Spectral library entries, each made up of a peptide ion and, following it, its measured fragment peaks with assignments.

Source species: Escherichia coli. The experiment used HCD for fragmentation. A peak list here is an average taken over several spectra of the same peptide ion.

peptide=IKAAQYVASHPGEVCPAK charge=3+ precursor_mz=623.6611
	[90.095] 9
	[93.045] 2
	[101.071] 16 <imm. Q>
	[101.108] 2 <imm. K>
	[102.055] 2 <imm. E>
	[110.072] 36 <imm. H>
	[115.087] 7 <AA-CO internal>
	[129.102] 100 <y1-H2O>
	[130.087] 14 <y1-NH3>
	[136.076] 14 <imm. Y>
	[137.117] 12
	[141.102] 3 <PA-CO internal>
	[143.082] 7 <AA internal>
	[147.113] 16 <y1>
	[155.082] 4 <PG internal>
	[155.118] 2
	[155.127] 4
	[167.093] 8
	[169.097] 4 <PA internal>
	[182.129] 2
	[183.077] 2
	[197.104] 2 <SH-CO internal>
	[197.165] 1
	[200.103] 7 <AQ internal>
	[200.140] 3 <y2-H2O>
	[201.070] 2 <CP internal>
	[210.124] 2
	[218.150] 5 <y2>
	[225.098] 3 <SH internal>
	[228.134] 7
	[235.119] 2 <HP internal>
	[235.144] 3 <YV-CO internal>
	[242.186] 5 <b2>
	[247.108] 2
	[263.139] 2 <YV internal>
	[264.134] 2
	[271.140] 11 <AAQ internal>
	[284.124] 8 <PGE internal>
	[296.136] 3 <ASH internal>
	[297.192] 2 <y3-H2O>
	[299.172] 3
	[313.224] 3 <b3>
	[315.203] 22 <y3>
	[355.198] 2
	[363.166] 3 <AQY internal>
	[383.193] 3 <PGEV internal>
	[400.703] 3 <y8^2+>
	[418.212] 9 <y4>
	[434.204] 5 <AAQY internal>
	[487.206] 2
	[517.281] 3 <y5>
	[583.255] 2 <PGEVCP internal>
	[654.292] 2
	[703.345] 6 <y7>
	[781.330] 2
	[782.388] 2 <y8-H2O>
	[800.398] 30 <y8>
	[937.454] 2 <y9>
	[1024.487] 4 <y10>
	[1095.525] 7 <y11>
	[1194.592] 3 <y12>
Match confidence: near certain

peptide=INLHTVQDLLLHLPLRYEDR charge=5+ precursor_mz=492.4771
	[171.150] 19
	[173.130] 19
	[175.120] 42 <y1>
	[179.083] 23
	[183.114] 15
	[183.151] 16
	[197.130] 18
	[200.141] 22 <a2>
	[201.124] 15
	[203.104] 35
	[207.078] 23
	[215.140] 12
	[217.135] 15
	[223.157] 13
	[227.104] 15
	[229.156] 46
	[230.115] 24
	[235.146] 16
	[243.135] 28
	[244.131] 27
	[278.116] 19
	[284.126] 49
	[290.148] 18 <y2>
	[325.189] 21
	[342.642] 15
	[387.732] 33
	[391.168] 33
	[400.218] 22 <y9^3+>
	[415.221] 36
	[424.258] 36
	[437.913] 15 <y10^3+>
	[446.703] 13
	[469.706] 100
	[472.257] 18
	[474.752] 46 <y7^2+>
	[485.291] 16
	[488.322] 14
	[526.302] 14
	[531.295] 41 <y8^2+>
	[543.332] 40
	[554.307] 19
	[559.360] 23
	[571.328] 83
	[583.327] 26
	[588.659] 16
	[599.824] 81 <y9^2+>
	[656.367] 70 <y10^2+>
	[688.323] 15
	[706.430] 32
	[707.419] 12
	[712.910] 41 <y11^2+>
	[725.401] 38
	[755.380] 14
	[777.465] 22
	[785.415] 21
	[808.402] 19
	[826.450] 15
	[826.965] 15 <y13^2+>
	[827.463] 17 <y13^2+ isotope>
	[837.420] 16
	[854.445] 77
	[869.531] 16
	[890.994] 14 <y14^2+>
	[921.485] 16 <b8>
Match confidence: near certain

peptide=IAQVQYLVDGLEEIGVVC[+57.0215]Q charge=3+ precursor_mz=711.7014
	[101.071] 15 <imm. Q>
	[102.055] 17 <imm. E>
	[117.102] 6
	[120.081] 17
	[130.050] 35 <y1-NH3>
	[133.043] 17 <imm. C(cam)>
	[136.076] 6 <imm. Y>
	[143.118] 6
	[147.076] 53 <y1>
	[175.119] 11
	[185.129] 6 <b2>
	[187.144] 6
	[200.103] 6
	[215.103] 6
	[215.139] 5
	[226.082] 5
	[232.112] 5
	[233.165] 31
	[241.082] 7
	[242.150] 5
	[243.080] 5
	[244.093] 12
	[256.166] 8 <GVV internal>
	[259.092] 15
	[260.107] 30
	[261.160] 25
	[270.181] 5 <IGV internal>
	[272.070] 6
	[272.124] 5 <VDG internal>
	[273.053] 11
	[286.139] 8 <DGL internal>
	[289.096] 32 <y2-H2O>
	[290.079] 21 <y2-NH3>
	[307.107] 100 <y2>
	[313.187] 23 <b3>
	[316.114] 11
	[357.175] 5
	[406.175] 20 <y3>
	[412.256] 9 <b4>
	[415.182] 15 <DGLE internal>
	[416.194] 8 <GVVC[+57.0215] internal>
	[419.243] 15
	[514.249] 6
	[528.268] 7
	[534.271] 13
	[540.314] 11 <b5>
	[544.227] 6
	[562.259] 10
	[645.302] 5
	[662.329] 33
	[675.337] 12
	[686.351] 6 <b6-NH3>
	[703.377] 22 <b6>
	[775.413] 19
	[802.447] 5
	[816.461] 15 <b7>
	[876.460] 33
	[915.531] 9 <b8>
	[986.509] 6
	[987.496] 9
	[1004.519] 22
	[1017.489] 8
	[1087.579] 11 <b10>
	[1117.607] 4
Match confidence: near certain

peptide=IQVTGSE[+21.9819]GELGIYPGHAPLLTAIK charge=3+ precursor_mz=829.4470
	[101.071] 16 <imm. Q>
	[102.055] 8 <imm. E>
	[110.071] 56 <imm. H>
	[120.081] 27
	[129.102] 31 <y1-H2O>
	[130.086] 27 <y1-NH3>
	[131.118] 44
	[136.076] 83 <imm. Y>
	[143.118] 25
	[147.113] 50 <y1>
	[157.134] 12 <AI-CO internal>
	[159.092] 7
	[173.092] 7 <TA internal>
	[173.129] 10 <VT-CO internal>
	[175.119] 32
	[183.113] 10 <VT-H2O internal>
	[183.149] 22 <PL-CO internal>
	[185.129] 10 <AI internal>
	[187.144] 8 <LT-CO internal>
	[197.129] 11 <LT-H2O internal>
	[200.139] 16 <QV-CO internal>
	[201.124] 16 <VT internal>
	[208.097] 8
	[209.104] 13 <HA internal>
	[211.144] 24 <PL internal>
	[212.103] 8
	[214.155] 10 <a2>
	[215.139] 10 <LT internal>
	[221.129] 73
	[225.124] 24 <b2-NH3>
	[228.135] 17 <QV internal>
	[242.150] 100 <b2>
	[249.160] 9
	[260.197] 21 <y2>
	[264.146] 9
	[268.167] 7
	[292.141] 15 <PGH internal>
	[294.120] 9
	[324.229] 12 <PLL internal>
	[331.234] 11 <y3>
	[341.219] 11 <b3>
	[407.266] 11
	[432.283] 17 <y4>
	[478.302] 11
	[545.367] 8 <y5>
	[559.341] 10 <y11^2+>
	[573.317] 8 <PGHAPL internal>
	[686.399] 8
	[696.325] 9
	[755.501] 42 <y7>
	[826.539] 17 <y8>
	[923.415] 10 <b9>
	[1065.528] 11 <a11>
	[1093.516] 32 <b11>
	[1117.678] 18 <y11>
	[1139.659] 14
	[1178.604] 33 <y23-NH3^2+>
	[1206.603] 13 <b12>
	[1207.574] 12
	[1302.723] 9
	[1341.666] 29 <a13>
	[1369.668] 11 <b13>
	[1391.647] 8
	[1523.747] 8 <b15>
Match confidence: near certain

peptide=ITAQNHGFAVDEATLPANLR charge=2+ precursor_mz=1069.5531
	[101.071] 16 <imm. Q>
	[110.071] 62 <imm. H>
	[120.081] 11 <imm. F>
	[129.103] 16
	[136.076] 10
	[147.114] 9
	[158.093] 10 <y1-NH3>
	[169.098] 8 <PA internal>
	[171.113] 6 <AV internal>
	[175.119] 76 <y1>
	[178.135] 13
	[187.145] 15 <a2>
	[195.088] 23 <HG internal>
	[197.128] 24 <b2-H2O>
	[200.104] 17 <AQ internal>
	[200.141] 7 <NL-CO internal>
	[215.139] 27 <b2>
	[224.116] 12 <NH-CO internal>
	[228.136] 10 <NL internal>
	[243.110] 11 <QN internal>
	[252.110] 21 <NH internal>
	[268.166] 20 <b3-H2O>
	[283.141] 21 <PAN internal>
	[288.205] 12 <y2>
	[301.152] 10 <TAQ internal>
	[303.204] 12
	[314.147] 6 <AQN internal>
	[363.143] 8
	[368.232] 8
	[385.221] 12 <y3-NH3>
	[414.237] 12 <b4>
	[552.254] 9
	[553.310] 32 <y5-NH3>
	[570.336] 83 <y5>
	[620.318] 11
	[637.344] 24 <a6>
	[665.339] 14 <b6>
	[683.424] 21 <y6>
	[722.364] 18 <b7>
	[784.474] 20 <y7>
	[805.922] 10 <y15^2+>
	[841.439] 9 <a8>
	[852.397] 10 <b8-NH3>
	[855.506] 39 <y8>
	[869.434] 15 <b8>
	[940.467] 12 <b9>
	[984.550] 63 <y9>
	[1099.578] 49 <y10>
	[1198.647] 33 <y11>
	[1269.677] 51 <y12>
	[1354.655] 8 <b13>
	[1416.755] 33 <y13>
	[1473.771] 100 <y14>
	[1610.830] 24 <y15>
	[1611.866] 15
	[1724.903] 10 <y16>
Match confidence: near certain